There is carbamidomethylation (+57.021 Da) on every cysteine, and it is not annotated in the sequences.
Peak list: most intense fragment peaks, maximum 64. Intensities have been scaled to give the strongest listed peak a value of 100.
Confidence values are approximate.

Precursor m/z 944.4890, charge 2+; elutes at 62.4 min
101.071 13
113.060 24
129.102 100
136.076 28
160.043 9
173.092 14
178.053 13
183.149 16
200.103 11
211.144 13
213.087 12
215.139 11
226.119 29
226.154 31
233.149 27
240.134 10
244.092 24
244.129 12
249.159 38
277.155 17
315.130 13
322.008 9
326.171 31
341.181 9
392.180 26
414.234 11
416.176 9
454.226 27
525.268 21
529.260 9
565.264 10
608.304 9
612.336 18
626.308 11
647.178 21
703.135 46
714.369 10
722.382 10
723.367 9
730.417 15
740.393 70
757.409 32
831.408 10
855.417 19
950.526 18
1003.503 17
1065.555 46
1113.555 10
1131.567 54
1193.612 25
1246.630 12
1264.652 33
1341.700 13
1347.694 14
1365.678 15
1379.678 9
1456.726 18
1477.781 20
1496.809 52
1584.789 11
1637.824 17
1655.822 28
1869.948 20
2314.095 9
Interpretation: LYDPKLGTDQPLDQATI
How sure: 99%
Elemental formula: C84H134N20O29 | Precursor error: +0.5 ppm | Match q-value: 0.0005 | Protein: Calponin-1 (Cnn1, Q08091) | Neutral mass: 1886.963 Da | Residues the ladder does not order: L1-Y2, P4-L6, G7-D9, P11-L12, T16-I17
Assigned peaks:
233.15 → y2 +TI
757.41 → y7
1496.81 → y14
277.16 → b2 +LY
392.18 → b3 +D
730.42 → b6 +PKL
1003.50 → b9 +GTD
1131.57 → b10 +Q
1341.70 → b12 +PL
1456.73 → b13 +D
1584.79 → b14 +Q
1655.82 → b15 +A
215.14 → y2-H2O
414.23 → y4-H2O
529.26 → y5-H2O
1113.56 → b10-H2O
1637.82 → b15-H2O
249.16 → a2
315.13 → int DQA
326.17 → int PLD
341.18 → int DPK
416.18 → int DQAT
454.23 → int DQPL
525.27 → int PLDQA
612.34 → int PKLGTD
101.07 → imm Q
136.08 → imm Y

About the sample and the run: The sample derives from Mus musculus. A protease was not used on the sample before the peptides were measured. These spectra were measured on Q Exactive.